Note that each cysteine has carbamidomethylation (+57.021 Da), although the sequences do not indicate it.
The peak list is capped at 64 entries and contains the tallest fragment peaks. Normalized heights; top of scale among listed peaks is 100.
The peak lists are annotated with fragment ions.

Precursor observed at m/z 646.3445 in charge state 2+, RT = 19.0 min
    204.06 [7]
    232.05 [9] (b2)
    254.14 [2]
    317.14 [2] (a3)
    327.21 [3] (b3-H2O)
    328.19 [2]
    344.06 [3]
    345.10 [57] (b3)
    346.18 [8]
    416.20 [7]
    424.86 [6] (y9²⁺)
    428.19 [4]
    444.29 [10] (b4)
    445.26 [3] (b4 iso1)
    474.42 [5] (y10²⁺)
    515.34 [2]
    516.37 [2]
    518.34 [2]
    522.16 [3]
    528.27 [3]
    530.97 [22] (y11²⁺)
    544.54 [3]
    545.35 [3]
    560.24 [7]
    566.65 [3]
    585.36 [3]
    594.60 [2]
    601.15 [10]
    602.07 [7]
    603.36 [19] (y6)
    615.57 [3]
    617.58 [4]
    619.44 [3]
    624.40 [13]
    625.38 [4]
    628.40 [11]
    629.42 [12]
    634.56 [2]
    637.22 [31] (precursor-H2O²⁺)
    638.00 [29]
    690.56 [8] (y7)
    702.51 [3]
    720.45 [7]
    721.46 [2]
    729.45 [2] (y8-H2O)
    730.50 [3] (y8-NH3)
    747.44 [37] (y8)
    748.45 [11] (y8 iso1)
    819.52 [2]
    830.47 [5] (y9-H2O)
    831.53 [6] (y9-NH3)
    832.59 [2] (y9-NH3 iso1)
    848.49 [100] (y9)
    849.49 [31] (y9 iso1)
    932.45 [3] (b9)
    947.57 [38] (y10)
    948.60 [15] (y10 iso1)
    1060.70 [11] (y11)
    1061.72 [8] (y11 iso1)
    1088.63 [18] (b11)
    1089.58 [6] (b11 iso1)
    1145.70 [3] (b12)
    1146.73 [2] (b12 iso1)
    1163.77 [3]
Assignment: CALVTGSSRGVGK (prob. 0.99)
Modified residues: only the fixed ones
Formula: C52H94N18O18S
Share of listed intensity explained: 72%
Backbone bonds with an ion: 9 of 12
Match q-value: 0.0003
From protein: Enoyl-[acyl-carrier-protein] reductase [NADPH] FabL (fabL, P71079)
Position in protein: 6-18
Measured neutral mass: 1290.674 Da
Stretches of unproven order: C1-A2, S8-R9, G10-V11

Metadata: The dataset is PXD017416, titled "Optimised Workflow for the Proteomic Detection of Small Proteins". Source organism: Bacillus subtilis subsp. subtilis str. 168. Proteins were subjected to digestion with trypsin. Note that fragmentation was by CID. Fragments were measured at unit resolution, so match them within 0.5 m/z.